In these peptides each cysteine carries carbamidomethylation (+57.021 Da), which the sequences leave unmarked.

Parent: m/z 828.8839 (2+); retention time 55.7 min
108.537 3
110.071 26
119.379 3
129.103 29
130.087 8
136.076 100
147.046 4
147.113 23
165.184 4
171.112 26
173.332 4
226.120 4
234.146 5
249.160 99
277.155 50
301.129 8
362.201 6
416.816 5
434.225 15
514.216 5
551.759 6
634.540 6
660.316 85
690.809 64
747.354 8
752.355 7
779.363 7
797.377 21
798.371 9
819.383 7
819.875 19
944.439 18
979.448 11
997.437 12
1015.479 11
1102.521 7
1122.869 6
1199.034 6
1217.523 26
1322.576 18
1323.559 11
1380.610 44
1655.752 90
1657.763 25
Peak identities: 110.071 -> imm H, 129.103 -> y1-H2O, 130.087 -> y1-NH3, 136.076 -> imm Y, 147.113 -> y1, 249.160 -> a2, 277.155 -> b2, 434.225 -> y4, 514.216 -> int PETGE, 551.759 -> y10++, 660.316 -> y6, 690.809 -> y12++, 747.354 -> y13++, 779.363 -> y7-H2O, 797.377 -> y7, 819.875 -> prec-H2O++, 944.439 -> y8, 979.448 -> b8-H2O, 997.437 -> b8, 1015.479 -> y9, 1102.521 -> y10, 1217.523 -> y11, 1380.610 -> y12
Suggested sequence: YLYDSAFHPETGEK (prob. 99%)
Modifications: none
Elemental formula: C76H105N17O25
Calculated monoisotopic mass: 1655.7468 Da
Error: +3.9 ppm
Share of listed intensity explained: 73%
Bond coverage: 10 of 13
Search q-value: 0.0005
Source protein: Sideroflexin-1-3 (Sfxn1-3, Q9VN13)
Residues: 72-85
Precursor neutral mass: 1655.753 Da
Stretches of unproven order: P9-E10, T11-E13

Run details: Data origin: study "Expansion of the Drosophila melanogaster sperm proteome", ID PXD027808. Organism(s): Drosophila melanogaster. The sample: strain: w1118; material: sperm from seminal vesicles; time: 7 days old; medium: cornmeal medium. Proteolysis: trypsin. The instrument used was Q Exactive.